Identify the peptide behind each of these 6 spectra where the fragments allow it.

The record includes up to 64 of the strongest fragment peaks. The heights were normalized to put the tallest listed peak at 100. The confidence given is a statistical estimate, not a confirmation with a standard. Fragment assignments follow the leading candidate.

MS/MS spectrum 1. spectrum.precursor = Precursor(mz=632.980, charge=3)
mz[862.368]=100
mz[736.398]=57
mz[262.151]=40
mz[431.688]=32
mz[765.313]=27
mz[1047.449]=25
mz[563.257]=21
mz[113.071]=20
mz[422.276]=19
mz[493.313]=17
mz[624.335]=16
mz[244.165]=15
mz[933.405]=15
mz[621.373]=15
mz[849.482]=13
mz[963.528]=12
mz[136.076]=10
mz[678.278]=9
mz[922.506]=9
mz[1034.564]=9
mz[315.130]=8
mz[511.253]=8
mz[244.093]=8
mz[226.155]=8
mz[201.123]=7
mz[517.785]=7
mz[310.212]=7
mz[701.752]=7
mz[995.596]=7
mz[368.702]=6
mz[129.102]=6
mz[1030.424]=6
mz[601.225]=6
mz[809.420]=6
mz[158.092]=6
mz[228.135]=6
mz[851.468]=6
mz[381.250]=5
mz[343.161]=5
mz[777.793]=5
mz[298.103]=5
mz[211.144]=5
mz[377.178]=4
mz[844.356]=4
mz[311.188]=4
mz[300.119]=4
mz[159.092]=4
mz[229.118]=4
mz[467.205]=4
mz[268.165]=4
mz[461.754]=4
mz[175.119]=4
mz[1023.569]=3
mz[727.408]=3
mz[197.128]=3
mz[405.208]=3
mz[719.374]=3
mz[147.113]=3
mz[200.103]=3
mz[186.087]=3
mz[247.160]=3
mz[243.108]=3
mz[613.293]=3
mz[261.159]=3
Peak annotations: y1 at 175.119, y2 at 262.151, y3 at 377.178, y4 at 563.257, y5 at 678.278, y6 at 765.313, y7 at 862.368, y7++ at 431.688, y8 at 933.405, y8++ at 467.205, y9 at 1047.449, y1-NH3 at 158.092, y7-H2O at 844.356, y9-NH3 at 1030.424, b7-H2O at 719.374, NA internal at 186.087, PV internal at 197.128, AQ internal at 200.103, DL-CO internal at 201.123, IP internal at 211.144, LN internal at 228.135, DL internal at 229.118, QD internal at 244.093, PVA internal at 268.165, PSD internal at 300.119, IPV internal at 310.212, AQD internal at 315.130, DLN internal at 343.161, IPVA internal at 381.250, PVAQD internal at 511.253, PSDWD internal at 601.225, PVAQDL internal at 624.335, immonium W at 159.092
Match: [Acetyl]-AIPVAQDLNAPSDWDSR, probability 90%
Elemental formula: C82H125N23O29
Cleavages seen: 9 of 16
Residues the ladder does not order: A1-L8

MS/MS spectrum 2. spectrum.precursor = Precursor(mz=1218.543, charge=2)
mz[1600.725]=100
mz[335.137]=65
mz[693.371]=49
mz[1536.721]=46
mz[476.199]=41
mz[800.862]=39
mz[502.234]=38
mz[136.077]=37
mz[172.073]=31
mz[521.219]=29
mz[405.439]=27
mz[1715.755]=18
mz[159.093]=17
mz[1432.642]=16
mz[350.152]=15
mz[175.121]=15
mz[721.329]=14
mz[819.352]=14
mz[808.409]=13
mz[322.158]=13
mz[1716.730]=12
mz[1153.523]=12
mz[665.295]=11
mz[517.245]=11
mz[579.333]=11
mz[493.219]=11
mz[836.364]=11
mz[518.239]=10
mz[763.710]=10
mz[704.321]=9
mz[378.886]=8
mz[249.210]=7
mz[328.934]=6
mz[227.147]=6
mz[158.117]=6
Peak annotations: y1 at 175.121, y5 at 579.333, y6 at 693.371, y7 at 808.409, y12 at 1432.642, y14 at 1600.725, y14++ at 800.862, y15 at 1715.755, b2 at 172.073, b3 at 335.137, b4 at 521.219, b6 at 721.329, b7 at 836.364, y14-CH4SO at 1536.721, b6-NH3 at 704.321, b7-NH3 at 819.352, YW-CO internal at 322.158, YW internal at 350.152, WSLD internal at 502.234, immonium Y at 136.077, immonium W at 159.093
Match: GNYWSLDPASQDM[Oxidation]FDNGSFLR, probability 99%
Elemental formula: C107H150N28O36S
Cleavages seen: 10 of 20
Residues the ladder does not order: G1-N2, S5-L6, P8-A9, S10-F14, G17-L20

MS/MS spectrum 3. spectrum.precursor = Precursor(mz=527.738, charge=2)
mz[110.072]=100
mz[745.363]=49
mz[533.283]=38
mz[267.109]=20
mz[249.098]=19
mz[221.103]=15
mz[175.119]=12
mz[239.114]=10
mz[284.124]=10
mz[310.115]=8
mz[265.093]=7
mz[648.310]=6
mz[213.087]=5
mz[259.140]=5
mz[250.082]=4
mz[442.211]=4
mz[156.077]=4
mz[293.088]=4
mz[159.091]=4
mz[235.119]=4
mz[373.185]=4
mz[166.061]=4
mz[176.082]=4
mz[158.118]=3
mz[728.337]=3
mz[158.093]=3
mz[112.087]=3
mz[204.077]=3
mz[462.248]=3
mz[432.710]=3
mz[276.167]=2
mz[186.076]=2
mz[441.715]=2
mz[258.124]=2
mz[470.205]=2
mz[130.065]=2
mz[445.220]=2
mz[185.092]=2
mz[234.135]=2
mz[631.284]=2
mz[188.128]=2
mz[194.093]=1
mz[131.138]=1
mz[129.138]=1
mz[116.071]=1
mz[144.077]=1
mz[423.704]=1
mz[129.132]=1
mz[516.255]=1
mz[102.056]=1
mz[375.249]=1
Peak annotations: y1 at 175.119, y2 at 276.167, y3 at 462.248, y4 at 533.283, y5 at 648.310, y6 at 745.363, y6++ at 373.185, y7++ at 441.715, b2 at 310.115, y1-NH3 at 158.093, y2-NH3 at 259.140, y3-NH3 at 445.220, y4-NH3 at 516.255, y5-NH3 at 631.284, y6-NH3 at 728.337, y7-H2O++ at 432.710, PD-CO internal at 185.092, PD internal at 213.087, HP internal at 235.119, AW internal at 258.124, PDA internal at 284.124, PDAW internal at 470.205, immonium E at 102.056, immonium H at 110.072, immonium R-NH3 at 112.087, immonium W at 159.091
Match: [Carbamyl]-EHPDAWTR, probability 99%
Elemental formula: C45H63N15O15
Cleavages seen: 7 of 7
Residues the ladder does not order: none

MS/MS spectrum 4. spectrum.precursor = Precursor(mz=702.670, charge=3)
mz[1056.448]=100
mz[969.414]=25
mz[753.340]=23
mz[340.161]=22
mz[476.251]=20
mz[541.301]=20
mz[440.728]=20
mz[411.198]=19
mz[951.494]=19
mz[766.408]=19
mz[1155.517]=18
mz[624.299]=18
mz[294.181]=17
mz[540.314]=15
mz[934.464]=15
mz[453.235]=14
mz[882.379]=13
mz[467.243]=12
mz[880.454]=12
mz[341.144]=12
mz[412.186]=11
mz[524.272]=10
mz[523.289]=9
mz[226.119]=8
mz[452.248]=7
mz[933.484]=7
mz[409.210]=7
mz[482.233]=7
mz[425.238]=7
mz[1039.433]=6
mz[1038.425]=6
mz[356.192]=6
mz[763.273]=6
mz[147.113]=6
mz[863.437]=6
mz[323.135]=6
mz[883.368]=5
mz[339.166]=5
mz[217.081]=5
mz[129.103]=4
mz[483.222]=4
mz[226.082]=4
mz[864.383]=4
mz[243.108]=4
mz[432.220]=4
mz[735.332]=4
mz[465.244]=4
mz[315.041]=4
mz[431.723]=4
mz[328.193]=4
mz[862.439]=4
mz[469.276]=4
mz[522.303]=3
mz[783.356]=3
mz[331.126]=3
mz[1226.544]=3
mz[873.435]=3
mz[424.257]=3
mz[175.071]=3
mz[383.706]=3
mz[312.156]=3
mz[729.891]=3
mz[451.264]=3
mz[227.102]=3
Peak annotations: y1 at 147.113, y2 at 294.181, y3 at 409.210, y5 at 624.299, y6 at 753.340, y7 at 882.379, y8 at 969.414, y9 at 1056.448, y10 at 1155.517, y11 at 1226.544, y13++ at 735.332, b2 at 243.108, b3 at 356.192, b4 at 469.276, b5 at 540.314, b7 at 766.408, b8 at 880.454, b9 at 951.494, y1-H2O at 129.103, y7-H2O at 864.383, y9-H2O at 1038.425, y9-NH3 at 1039.433, b2-NH3 at 226.082, b3-NH3 at 339.166, b4-H2O at 451.264, b4-NH3 at 452.248, b5-H2O at 522.303, b5-NH3 at 523.289, b8-H2O at 862.439, b8-NH3 at 863.437, b9-H2O at 933.484, b9-NH3 at 934.464, a3 at 328.193, SS internal at 175.071, SE internal at 217.081, PQ[Deamidated] internal at 227.102, TND internal at 331.126, PQ[Deamidated]N internal at 341.144, APQ[Deamidated]N internal at 412.186
Match: QNLLAPQ[Deamidated]NAVSSEETNDFK, probability 60%; QNLLAPQN[Deamidated]AVSSEETNDFK, probability 35%
Localization is not certain.

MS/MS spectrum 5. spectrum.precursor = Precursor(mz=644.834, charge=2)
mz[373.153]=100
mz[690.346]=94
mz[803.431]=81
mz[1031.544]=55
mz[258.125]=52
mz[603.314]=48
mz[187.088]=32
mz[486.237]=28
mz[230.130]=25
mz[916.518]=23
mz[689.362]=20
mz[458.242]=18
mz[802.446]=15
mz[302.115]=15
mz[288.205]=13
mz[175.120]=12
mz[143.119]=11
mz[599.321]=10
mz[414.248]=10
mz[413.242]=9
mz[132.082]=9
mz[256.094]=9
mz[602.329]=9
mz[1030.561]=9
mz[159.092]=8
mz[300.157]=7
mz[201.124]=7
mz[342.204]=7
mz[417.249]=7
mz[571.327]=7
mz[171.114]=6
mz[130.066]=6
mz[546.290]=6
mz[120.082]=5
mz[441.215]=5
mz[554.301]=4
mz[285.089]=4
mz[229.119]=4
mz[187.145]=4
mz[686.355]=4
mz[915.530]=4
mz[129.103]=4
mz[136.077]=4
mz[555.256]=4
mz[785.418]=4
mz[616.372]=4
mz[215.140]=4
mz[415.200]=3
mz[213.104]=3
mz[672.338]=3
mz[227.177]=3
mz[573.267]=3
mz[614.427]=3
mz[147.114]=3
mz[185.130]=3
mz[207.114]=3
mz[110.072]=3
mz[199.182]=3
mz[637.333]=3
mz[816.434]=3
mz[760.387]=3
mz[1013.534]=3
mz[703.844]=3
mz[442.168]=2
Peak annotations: y1 at 175.120, y2 at 288.205, y3 at 417.249, y4 at 546.290, y5 at 603.314, y6 at 690.346, y7 at 803.431, y8 at 916.518, y9 at 1031.544, b2 at 258.125, b3 at 373.153, b4 at 486.237, b5 at 599.321, b6 at 686.355, y6-H2O at 672.338, y7-H2O at 785.418, y9-H2O at 1013.534, a2 at 230.130, a4 at 458.242, a5 at 571.327, IL-CO internal at 199.182, LS internal at 201.124, IL internal at 227.177, DI internal at 229.119, WD internal at 302.115, DIL internal at 342.204, WDI internal at 415.200, immonium W at 159.092
Match: AWDILSGEQ[Deamidated]LR, probability 99%
Elemental formula: C57H89N15O19
Cleavages seen: 9 of 10
Residues the ladder does not order: A1-W2

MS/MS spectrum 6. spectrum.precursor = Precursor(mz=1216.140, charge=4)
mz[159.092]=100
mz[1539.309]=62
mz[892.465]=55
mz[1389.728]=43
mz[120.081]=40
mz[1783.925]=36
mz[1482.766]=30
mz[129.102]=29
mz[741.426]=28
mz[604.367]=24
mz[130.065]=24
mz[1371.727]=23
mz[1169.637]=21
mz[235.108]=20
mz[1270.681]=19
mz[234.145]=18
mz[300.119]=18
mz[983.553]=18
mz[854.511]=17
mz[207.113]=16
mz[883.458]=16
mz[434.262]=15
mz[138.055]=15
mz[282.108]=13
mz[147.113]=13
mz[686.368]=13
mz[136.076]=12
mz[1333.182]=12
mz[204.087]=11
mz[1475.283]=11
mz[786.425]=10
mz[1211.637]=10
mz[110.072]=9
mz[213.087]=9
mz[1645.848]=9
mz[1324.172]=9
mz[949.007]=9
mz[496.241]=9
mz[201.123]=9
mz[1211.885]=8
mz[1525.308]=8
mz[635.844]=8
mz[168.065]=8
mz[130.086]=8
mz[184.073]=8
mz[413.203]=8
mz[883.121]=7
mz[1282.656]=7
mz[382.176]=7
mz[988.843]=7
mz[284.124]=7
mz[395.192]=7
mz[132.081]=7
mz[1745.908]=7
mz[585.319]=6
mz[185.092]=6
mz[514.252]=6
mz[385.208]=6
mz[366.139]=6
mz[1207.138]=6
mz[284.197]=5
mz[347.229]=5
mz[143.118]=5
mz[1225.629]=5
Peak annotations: y1 at 147.113, y2 at 234.145, y3 at 347.229, y4 at 434.262, y6 at 604.367, y7 at 741.426, y8 at 854.511, y9 at 983.553, y10 at 1169.637, y10++ at 585.319, y11 at 1270.681, y11++ at 635.844, y12 at 1371.727, y12++ at 686.368, y14++ at 786.425, y16 at 1783.925, y16++ at 892.465, y17++ at 949.007, b2 at 235.108, b3 at 382.176, b20++ at 1282.656, b21++ at 1333.182, b22++ at 1389.728, b23++ at 1482.766, b23+++ at 988.843, b24++ at 1539.309, y1-H2O at 129.102, y1-NH3 at 130.086, y16-H2O++ at 883.458, b21-H2O++ at 1324.172, a2 at 207.113, precursor-NH3++++ at 1211.637, PD-CO internal at 185.092, TV internal at 201.123, PD internal at 213.087, PDS-H2O internal at 282.108, PDS internal at 300.119, LPDS internal at 413.203, PDSLT internal at 514.252, immonium H at 110.072, immonium F at 120.081, immonium W at 159.092, precursor-NH3++++ 13C at 1211.885
Match: SFFPENWLWRVETVDRFQILTLWLPDSLTTWEIHGLSLSK as its M+1 isotope, probability 90%
Elemental formula: C231H339N55O61
Cleavages seen: 19 of 39
Residues the ladder does not order: S1-F2, P4-L20, P25-D26, S27-L28, G35-L36

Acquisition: The sample derives from Homo sapiens. Proteolysis was carried out with trypsin. For these spectra the fragmentation method was HCD.